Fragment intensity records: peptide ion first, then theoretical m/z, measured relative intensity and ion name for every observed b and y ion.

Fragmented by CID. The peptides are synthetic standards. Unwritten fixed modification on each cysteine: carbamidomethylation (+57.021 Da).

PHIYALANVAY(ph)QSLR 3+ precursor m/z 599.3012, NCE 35
175.119|3% <y1>, 235.119|5% <b2>, 288.203|7% <y2>, 348.203|3% <b3>, 373.665|3% <y5²⁺>, 375.235|10% <y3>, 383.716|6% <b7²⁺>, 409.184|38% <y6²⁺>, 440.737|41% <b8²⁺>, 458.718|23% <y7²⁺>
490.272|71% <b9²⁺>, 503.294|27% <y4>, 511.266|4% <b4>, 515.740|17% <y8²⁺>, 525.790|45% <b10²⁺>, 551.258|34% <y9²⁺>, 582.303|36% <b5>, 607.800|1% <y10²⁺>, 643.319|2% <y11²⁺>, 647.305|9% <b11²⁺>
695.388|21% <b6>, 711.334|10% <b12²⁺>, 724.850|2% <y12²⁺>, 746.323|57% <y5>, 754.850|11% <b13²⁺>, 766.425|18% <b7>, 781.392|1% <y13²⁺>, 811.392|6% <b14²⁺>, 817.360|100% <y6>, 849.922|2% <y14²⁺>
880.468|36% <b8>, 916.429|6% <y7>, 979.536|13% <b9>, 1030.472|3% <y8>, 1050.573|2% <b10>

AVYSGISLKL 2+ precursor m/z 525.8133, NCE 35
171.113|16% <b2>, 260.197|29% <y2>, 334.176|10% <b3>, 373.281|6% <y3>, 421.208|14% <b4>, 440.761|57% <y8²⁺>, 460.313|100% <y4>, 478.230|5% <b5>, 490.295|5% <y9²⁺>, 573.397|11% <y5>
591.314|76% <b6>, 630.419|23% <y6>, 678.346|7% <b7>, 717.451|30% <y7>, 791.430|34% <b8>, 880.514|95% <y8>, 919.525|51% <b9>

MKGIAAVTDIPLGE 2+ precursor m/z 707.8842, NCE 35
205.082|1% <y2>, 318.166|2% <y3>, 415.219|86% <y4>, 430.248|5% <b4>, 444.236|2% <b9²⁺>, 501.285|7% <b5>, 528.303|11% <y5>, 549.305|7% <b11²⁺>, 572.323|19% <b6>, 605.847|11% <b12²⁺>
634.358|9% <b13²⁺>, 642.364|6% <y13²⁺>, 643.330|6% <y6>, 671.391|70% <b7>, 744.377|33% <y7>, 772.439|9% <b8>, 843.446|12% <y8>, 887.466|10% <b9>, 914.483|6% <y9>, 985.520|7% <y10>
1000.550|100% <b10>, 1097.602|4% <b11>, 1098.604|3% <y11>, 1155.626|4% <y12>, 1210.686|11% <b12>, 1267.708|2% <b13>

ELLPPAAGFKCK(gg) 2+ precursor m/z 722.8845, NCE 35
243.134|2% <b2>, 356.218|1% <b3>, 496.753|1% <y8²⁺>, 545.279|100% <y9²⁺>, 549.281|2% <y3>, 601.821|7% <y10²⁺>, 621.361|1% <b6>, 658.363|2% <y11²⁺>, 692.398|3% <b7>, 696.350|2% <y4>
753.371|5% <y5>, 824.408|3% <y6>, 896.488|2% <b9>, 992.498|4% <y8>, 1089.551|10% <y9>

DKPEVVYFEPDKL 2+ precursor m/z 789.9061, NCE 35
244.129|4% <b2>, 260.197|4% <y2>, 341.182|14% <b3>, 375.224|2% <y3>, 456.229|2% <y7²⁺>, 470.225|4% <b4>, 472.277|26% <y4>, 489.750|4% <b8²⁺>, 554.271|3% <b9²⁺>, 555.297|5% <y9²⁺>
569.293|14% <b5>, 601.319|14% <y5>, 602.798|3% <b10²⁺>, 619.819|2% <y10²⁺>, 660.311|4% <b11²⁺>, 668.361|62% <b6>, 724.359|13% <b12²⁺>, 732.393|100% <y12²⁺>, 748.388|15% <y6>, 831.425|9% <b7>
911.451|35% <y7>, 978.493|16% <b8>, 1010.519|25% <y8>, 1107.536|37% <b9>, 1109.588|11% <y9>, 1204.589|7% <b10>, 1238.630|5% <y10>, 1319.615|8% <b11>, 1335.683|83% <y11>

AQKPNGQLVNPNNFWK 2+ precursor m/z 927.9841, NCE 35
328.198|2% <b3>, 333.192|5% <y2>, 480.261|7% <y3>, 525.788|5% <b10²⁺>, 539.294|3% <b5>, 594.303|6% <y4>, 596.315|3% <b6>, 631.336|2% <b12²⁺>, 708.346|5% <y5>, 715.862|2% <y12²⁺>
724.374|9% <b7>, 761.892|2% <b14²⁺>, 764.389|17% <y13²⁺>, 805.399|78% <y6>, 828.436|92% <y14²⁺>, 837.458|11% <b8>, 854.931|10% <b15²⁺>, 892.466|4% <y15²⁺>, 919.442|99% <y7>, 936.526|13% <b9>
1018.510|21% <y8>, 1050.569|48% <b10>, 1131.595|22% <y9>, 1147.622|2% <b11>, 1259.653|5% <y10>, 1261.665|5% <b12>, 1316.675|10% <y11>, 1375.708|8% <b13>, 1430.718|3% <y12>, 1522.776|12% <b14>
1527.770|100% <y13>, 1655.865|2% <y14>, 1708.855|2% <b15>

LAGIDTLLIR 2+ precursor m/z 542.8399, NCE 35
175.119|8% <y1>, 185.128|19% <b2>, 242.150|17% <b3>, 288.203|16% <y2>, 355.234|20% <b4>, 401.287|20% <y3>, 450.779|6% <y8²⁺>, 470.261|13% <b5>, 486.298|10% <y9²⁺>, 514.371|14% <y4>
571.309|5% <b6>, 615.419|20% <y5>, 684.393|9% <b7>, 730.446|100% <y6>, 797.477|9% <b8>, 843.530|8% <y7>, 900.551|80% <y8>, 910.561|7% <b9>, 971.588|6% <y9>

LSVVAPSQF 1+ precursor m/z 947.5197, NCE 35
294.145|2% <y2>, 381.177|3% <y3>, 470.297|2% <b5>, 478.230|100% <y4>, 549.267|41% <y5>, 648.335|14% <y6>, 654.382|3% <b7>, 747.404|7% <y7>, 782.441|26% <b8>, 834.436|2% <y8>

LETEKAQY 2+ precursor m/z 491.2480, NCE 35
182.081|16% <y1>, 243.134|43% <b2>, 344.182|5% <b3>, 370.185|2% <y6²⁺>, 400.711|9% <b7²⁺>, 473.224|16% <b4>, 509.272|5% <y4>, 638.314|9% <y5>, 672.356|5% <b6>, 739.362|100% <y6>
800.415|30% <b7>, 868.405|2% <y7>

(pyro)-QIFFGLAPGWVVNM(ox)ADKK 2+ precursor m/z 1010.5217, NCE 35
372.192|10% <b3>, 390.235|1% <y3>, 461.272|2% <y4>, 519.260|19% <b4>, 553.787|1% <y9²⁺>, 576.282|78% <b5>, 582.298|2% <y10²⁺>, 608.307|2% <y5>, 630.824|11% <y11²⁺>, 666.342|9% <y12²⁺>
689.366|30% <b6>, 722.350|10% <y6>, 751.395|8% <y14²⁺>, 760.403|14% <b7>, 821.419|12% <y7>, 824.929|7% <y15²⁺>, 857.456|4% <b8>, 898.464|10% <y16²⁺>, 914.477|6% <b9>, 920.487|11% <y8>
937.469|14% <b17²⁺>, 955.006|6% <y17²⁺>, 1100.556|4% <b10>, 1106.566|5% <y9>, 1163.588|8% <y10>, 1199.625|3% <b11>, 1260.641|100% <y11>, 1298.693|3% <b12>, 1331.678|23% <y12>, 1412.736|1% <b13>
1444.762|2% <y13>, 1501.783|4% <y14>

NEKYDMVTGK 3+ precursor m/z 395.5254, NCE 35
147.113|6% <y1>, 153.095|3% <y3²⁺>, 186.598|3% <b3²⁺>, 202.629|12% <y4²⁺>, 204.134|8% <y2>, 244.093|8% <b2>, 268.129|8% <b4²⁺>, 305.182|100% <y3>, 325.643|13% <b5²⁺>, 372.188|6% <b3>
404.250|60% <y4>, 407.194|8% <y7²⁺>, 440.697|15% <b7²⁺>, 471.242|45% <y8²⁺>, 491.221|6% <b8²⁺>, 519.732|6% <b9²⁺>, 535.291|31% <y5>, 650.318|13% <y6>, 781.319|23% <b6>, 813.381|4% <y7>

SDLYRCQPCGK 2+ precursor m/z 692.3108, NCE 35
204.134|3% <y2>, 316.150|3% <b3>, 364.165|8% <y3>, 375.157|2% <y6²⁺>, 453.208|2% <y7²⁺>, 461.218|44% <y4>, 462.206|9% <b7²⁺>, 479.214|1% <b4>, 534.739|7% <y8²⁺>, 589.276|2% <y5>
591.281|100% <y9²⁺>, 619.258|11% <b10²⁺>, 635.315|8% <b5>, 648.795|4% <y10²⁺>, 749.307|8% <y6>, 795.345|7% <b6>, 905.408|8% <y7>, 923.404|62% <b7>, 1020.457|2% <b8>, 1068.471|4% <y8>
1180.487|8% <b9>, 1181.555|6% <y9>, 1237.509|10% <b10>

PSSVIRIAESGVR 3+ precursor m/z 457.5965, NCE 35
175.119|2% <y1>, 185.092|7% <b2>, 272.124|1% <b3>, 320.692|3% <b6²⁺>, 331.209|2% <y3>, 377.235|2% <b7²⁺>, 412.753|3% <b8²⁺>, 418.241|9% <y4>, 444.257|5% <y8²⁺>, 477.274|2% <b9²⁺>
500.799|26% <y9²⁺>, 547.283|6% <y5>, 550.333|17% <y10²⁺>, 593.849|92% <y11²⁺>, 598.835|2% <b12²⁺>, 618.321|2% <y6>, 637.365|100% <y12²⁺>, 640.378|1% <b6>, 731.405|2% <y7>

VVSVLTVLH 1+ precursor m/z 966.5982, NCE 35
368.229|26% <y3>, 385.245|9% <b4>, 469.277|70% <y4>, 498.329|30% <b5>, 582.361|65% <y5>, 599.376|83% <b6>, 681.429|57% <y6>, 698.445|87% <b7>, 768.461|65% <y7>, 811.529|100% <b8>
867.530|43% <y8>